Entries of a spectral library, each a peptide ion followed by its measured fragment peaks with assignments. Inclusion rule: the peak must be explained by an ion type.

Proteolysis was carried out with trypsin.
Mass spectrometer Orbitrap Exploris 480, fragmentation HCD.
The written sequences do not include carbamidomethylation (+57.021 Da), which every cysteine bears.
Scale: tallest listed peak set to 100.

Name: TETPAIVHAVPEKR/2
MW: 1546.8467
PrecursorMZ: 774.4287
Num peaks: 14
110.07 8 imm. H
112.09 11 imm. R-NH3
158.09 9 y1-NH3
175.12 100 y1
231.10 15 b2
303.21 12 y2
529.31 11 y4
600.35 14 y11-NH3++
608.86 29 y11++
659.39 11 y12++
699.42 11 y6
836.47 25 y7
935.54 19 y8
1216.72 16 y11
Confidence: firm

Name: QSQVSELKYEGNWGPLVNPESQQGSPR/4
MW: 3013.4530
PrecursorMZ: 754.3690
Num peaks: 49
136.08 5 imm. Y
155.08 8 internal GP
159.09 25 imm. W
175.12 5 y1
183.15 21 internal PL-CO
199.11 12 internal PE-CO
211.14 12 internal PL
212.10 5 internal NP
214.12 6 internal VN
216.10 13 b2
227.10 19 internal PE
268.17 7 internal GPL
272.17 19 y2
314.13 5 internal PES
326.15 7 b3-H2O
327.13 21 b3-NH3
344.16 12 b3
359.20 8 y3
416.22 35 y4
424.25 9 internal PLVN
425.21 8 b4-H2O
426.20 12 b4-NH3
443.22 10 b4
484.23 9 y9-H2O++
493.24 64 y9++
544.28 24 y5
550.26 7 y10++
641.29 11 b6-H2O
672.34 16 y6
682.33 6 b12++
759.37 70 y7
772.38 7 b7
794.87 8 b14-H2O++
795.37 17 b14-NH3++
803.88 16 b14++
843.89 7 b15-NH3++
852.40 7 b15++
870.40 10 y8-H2O
888.41 20 y8
899.94 6 b16-H2O++
900.44 8 b16-NH3++
908.95 5 b16++
967.46 8 y9-H2O
985.47 100 y9
1082.48 5 y10-NH3
1099.51 34 y10
1198.58 7 y11
1346.63 6 b12-NH3
1589.73 5 b14-NH3
Confidence: firm

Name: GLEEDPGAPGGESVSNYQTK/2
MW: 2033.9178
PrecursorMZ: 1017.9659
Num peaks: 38
143.12 10 a2
155.08 6 internal PG
171.11 13 b2
226.12 8 internal PGA
241.08 2 internal EE-H2O
248.16 3 y2
259.09 4 internal EE
283.14 2 internal GAPG
300.15 4 b3
341.14 7 internal DPGA
356.11 8 internal EED-H2O
374.12 8 internal EED
376.22 2 y3
429.20 4 b4
526.21 2 b5-H2O
539.28 4 y4
544.22 5 b5
625.29 2 y12-NH3++
633.80 18 y12++
653.32 4 y5
669.32 2 y13++
698.30 3 b7
740.35 12 y6
746.36 28 y15++
751.33 5 b8-H2O
769.33 47 b8
839.43 2 y7
905.40 3 b10-H2O
926.46 9 y8
1055.50 3 y9
1112.52 4 y10
1169.54 7 y11
1248.58 5 y12-H2O
1249.58 6 y12-H2O isotope
1266.59 100 y12
1337.62 6 y13
1394.65 5 y14
1491.70 24 y15
Confidence: firm